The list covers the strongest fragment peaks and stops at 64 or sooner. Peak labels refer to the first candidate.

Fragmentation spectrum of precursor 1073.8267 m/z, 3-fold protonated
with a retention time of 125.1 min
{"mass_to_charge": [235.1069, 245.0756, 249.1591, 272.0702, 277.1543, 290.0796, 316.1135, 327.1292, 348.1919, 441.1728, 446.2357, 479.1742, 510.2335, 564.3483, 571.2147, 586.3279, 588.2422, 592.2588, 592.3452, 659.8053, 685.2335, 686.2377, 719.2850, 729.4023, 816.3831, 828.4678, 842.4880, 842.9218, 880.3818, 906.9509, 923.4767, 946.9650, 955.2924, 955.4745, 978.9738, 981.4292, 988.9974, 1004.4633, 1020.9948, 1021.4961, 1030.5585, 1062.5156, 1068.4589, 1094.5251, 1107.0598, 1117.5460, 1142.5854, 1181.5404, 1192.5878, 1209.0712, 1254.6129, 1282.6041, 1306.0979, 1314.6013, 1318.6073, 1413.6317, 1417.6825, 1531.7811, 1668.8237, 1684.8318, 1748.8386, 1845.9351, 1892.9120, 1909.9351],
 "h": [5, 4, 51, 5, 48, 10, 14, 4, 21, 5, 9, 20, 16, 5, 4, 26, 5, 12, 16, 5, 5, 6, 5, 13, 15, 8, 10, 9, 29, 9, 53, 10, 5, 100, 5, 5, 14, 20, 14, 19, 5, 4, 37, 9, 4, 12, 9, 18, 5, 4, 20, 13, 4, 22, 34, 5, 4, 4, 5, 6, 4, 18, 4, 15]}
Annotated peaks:
- y4, 510.2335
- y8, 880.3818
- y9, 981.4292
- y10, 1068.4589
- y11, 1181.5404
- y12, 1318.6073
- y12++, 659.8053
- y13, 1417.6825
- y16, 1684.8318
- y16++, 842.9218
- y18++, 906.9509
- y19, 1909.9351
- y19++, 955.4745
- y20++, 1020.9948
- y21++, 1094.5251
- y25++, 1314.6013
- b2, 277.1543
- b3, 348.1919
- b5, 592.2588
- y4-CH4SO, 446.2357
- y8-CH4SO, 816.3831
- y10-CH4SO, 1004.4633
- y11-CH4SO, 1117.5460
- y12-CH4SO, 1254.6129
- y19-CH4SO, 1845.9351
- y19-NH3, 1892.9120
- y19-CH4SO++, 923.4767
- y19-NH3++, 946.9650
- y20-CH4SO++, 988.9974
- y25-CH4SO++, 1282.6041
- y25-NH3++, 1306.0979
- a2, 249.1591
- int YA, 235.1069
- int ED, 245.0756
- int AED, 316.1135
- int PDN, 327.1292
- int PDNN, 441.1728
- int YAED, 479.1742
- int PDNNF, 588.2422
- int PDNNFM, 719.2850
- y20++ iso1, 1021.4961
ID: IYAEDPDNNFMPGAGPLVHLSTPSADM(ox)STR
Confidence: high, 99%
Not ruled out: n/a
Calculated monoisotopic mass: 3218.4649 Da
Precursor error: -2.0 ppm
Share of listed intensity explained: 81%
Bonds covered: 15 of 29
Protein: Methylcrotonoyl-CoA carboxylase subunit alpha, mitochondrial (Mccc1, Q99MR8)
Location: 382-411
Taxon: Mus musculus
Order not fixed by the main ion series: I1-Y2, E4-D5, P6-N9, G13-A14, G15-L17, P23-D26, M27-R30

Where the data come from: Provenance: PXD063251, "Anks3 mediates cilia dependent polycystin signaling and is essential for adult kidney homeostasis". Sample species: Mus musculus. Experimental condition: strain: Pkd1 flox/flox; Pax8rtTA; TetOCre; material: primary kidney cell culture; extract: anti-Anks3 immunoprecipitate, 75 kDa gel band. Peptides were produced with trypsin as the protease. Instrument | Q Exactive Plus.